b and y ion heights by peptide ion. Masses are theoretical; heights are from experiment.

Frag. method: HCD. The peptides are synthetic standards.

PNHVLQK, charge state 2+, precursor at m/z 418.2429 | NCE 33
147.113	61	y1
212.103	35	b2
224.619	4	b4++
275.171	23	y2
281.161	4	b5++
312.695	20	y5++
345.190	3	b6++
349.162	100	b3
369.716	17	y6++
388.255	56	y3
448.230	71	b4
487.324	38	y4
561.314	37	b5
624.383	44	y5
689.373	8	b6
738.426	33	y6

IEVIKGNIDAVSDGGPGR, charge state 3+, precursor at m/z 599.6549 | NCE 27
175.119	1	y1
243.134	34	b2
323.151	5	y7++
329.193	5	y3
342.202	11	b3
372.685	5	y8++
386.215	7	y4
443.236	38	y5
455.286	3	b4
491.782	15	b9++
527.301	20	b10++
558.263	29	y6
576.835	4	b11++
620.351	4	b12++
645.295	100	y7
671.839	9	y14++
728.381	5	y15++
744.363	14	y8
754.446	3	b7
777.915	29	y16++
815.401	10	y9
842.437	11	y17++
867.530	4	b8
930.428	5	y10
982.557	8	b9
1053.594	30	b10
1152.662	2	b11
1214.576	1	y13

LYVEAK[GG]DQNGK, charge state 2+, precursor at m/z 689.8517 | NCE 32
147.113	5	y1
204.134	9	y2
277.155	100	b2
318.177	8	y3
376.223	9	b3
437.723	5	y7++
446.236	16	y4
551.778	23	y9++
561.263	38	y5
633.310	6	y10++
803.401	37	y6
874.438	64	y7
1003.480	85	y8
1102.549	74	y9
1265.612	6	y10

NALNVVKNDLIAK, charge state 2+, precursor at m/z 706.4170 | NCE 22
147.113	39	y1
186.087	33	b2
218.150	98	y2
299.171	53	b3
331.234	18	y3
413.214	35	b4
444.318	43	y4
484.762	4	b9++
512.283	58	b5
541.304	17	b10++
557.335	39	y10++
597.846	16	b11++
611.351	30	b6
613.877	100	y11++
633.364	5	b12++
649.396	19	y12++
673.388	35	y6
801.483	55	y7
900.551	96	y8
968.516	41	b9
999.620	38	y9
1081.600	38	b10
1113.663	72	y10
1194.684	65	b11
1226.747	12	y11
1265.721	29	b12

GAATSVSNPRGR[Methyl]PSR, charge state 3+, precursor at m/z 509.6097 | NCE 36
129.066	62	b2
175.119	13	y1
200.103	29	b3
301.151	6	b4
359.204	8	y3
388.183	2	b5
420.252	8	y7++
477.273	7	y8++
520.789	29	y9++
570.323	32	y10++
613.839	100	y11++
633.339	2	b13++
664.363	99	y12++
676.855	2	b14++
699.882	65	y13++

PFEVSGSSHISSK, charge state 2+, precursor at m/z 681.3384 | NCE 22
374.171	50	b3
473.239	50	b4
889.437	100	y9
988.506	50	y10
1117.548	50	y11

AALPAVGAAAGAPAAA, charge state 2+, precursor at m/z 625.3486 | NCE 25
143.081	6	b2
161.092	20	y2
232.129	3	y3
256.166	19	b3
329.182	100	y4
353.218	3	b4
400.219	5	y5
424.255	11	b5
457.241	5	y6
523.324	26	b6
528.278	9	y7
580.345	7	b7
599.315	10	y8
651.382	13	b8
670.352	1	y9
722.420	11	b9
727.373	10	y10
793.457	9	b10
826.442	4	y11
850.478	11	b11
921.515	42	b12
994.532	14	y13
1089.605	7	b14

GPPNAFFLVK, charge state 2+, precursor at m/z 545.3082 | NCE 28
147.113	4	y1
155.081	39	b2
246.181	2	y2
252.134	2	b3
359.265	2	y3
366.177	2	b4
437.214	2	b5
468.271	12	y8++
506.334	3	y4
516.797	15	y9++
653.402	6	y5
724.439	6	y6
838.482	10	y7
844.435	1	b8
935.535	100	y8
943.504	1	b9

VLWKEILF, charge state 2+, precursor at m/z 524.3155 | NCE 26
166.086	73	y1
213.160	39	b2
279.170	18	y2
385.234	3	b6++
399.239	4	b3
418.239	5	y6++
474.781	5	y7++
649.392	14	y5
656.377	8	b5
769.461	58	b6
835.471	100	y6
882.545	56	b7
948.555	11	y7

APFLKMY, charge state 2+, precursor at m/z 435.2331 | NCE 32
169.097	27	b2
182.081	49	y1
313.122	18	y2
316.166	10	b3
351.188	2	y5++
399.715	100	y6++
429.250	3	b4
441.217	54	y3
554.301	37	y4
557.345	2	b5
688.385	4	b6
701.369	43	y5
798.422	6	y6